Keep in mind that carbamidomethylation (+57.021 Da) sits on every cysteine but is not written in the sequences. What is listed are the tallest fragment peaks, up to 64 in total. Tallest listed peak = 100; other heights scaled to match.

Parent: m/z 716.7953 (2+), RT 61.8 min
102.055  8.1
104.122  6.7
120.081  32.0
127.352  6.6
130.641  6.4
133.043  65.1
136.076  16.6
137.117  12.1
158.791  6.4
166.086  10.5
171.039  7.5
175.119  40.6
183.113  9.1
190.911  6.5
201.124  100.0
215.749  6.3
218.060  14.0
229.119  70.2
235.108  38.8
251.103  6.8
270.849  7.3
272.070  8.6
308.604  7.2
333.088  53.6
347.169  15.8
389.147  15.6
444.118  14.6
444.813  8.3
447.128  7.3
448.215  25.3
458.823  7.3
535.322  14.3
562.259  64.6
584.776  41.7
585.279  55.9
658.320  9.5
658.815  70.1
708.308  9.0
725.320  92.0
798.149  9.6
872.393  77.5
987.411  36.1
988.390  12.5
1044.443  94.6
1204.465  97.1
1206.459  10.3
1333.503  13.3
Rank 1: VECGDFYNTGDR, confident
PTMs: only the fixed ones
Chemical formula: C59H85N17O23S
Mass error: +2.5 ppm
Matched intensity: 70%
Bonds covered: 10 of 11
Protein match: Acyl-coenzyme A synthetase ACSM1, mitochondrial (ACSM1, Q08AH1)
Protein's organism: Homo sapiens
Precursor neutral mass: 1431.576 Da
Labelled peaks: 175.119 y1 | 347.169 y3 | 448.215 y4 | 562.259 y5 | 725.320 y6 | 872.393 y7 | 987.411 y8 | 1044.443 y9 | 1204.465 y10 | 1333.503 y11 | 229.119 b2 | 389.147 b3 | 708.308 y6-NH3 | 201.124 a2 | 218.060 internal CG | 333.088 internal CGD | 102.055 E immonium | 120.081 F immonium | 133.043 C(cam) immonium | 136.076 Y immonium

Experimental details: This one is from Homo sapiens. Digestion: trypsin. Fragmented by HCD.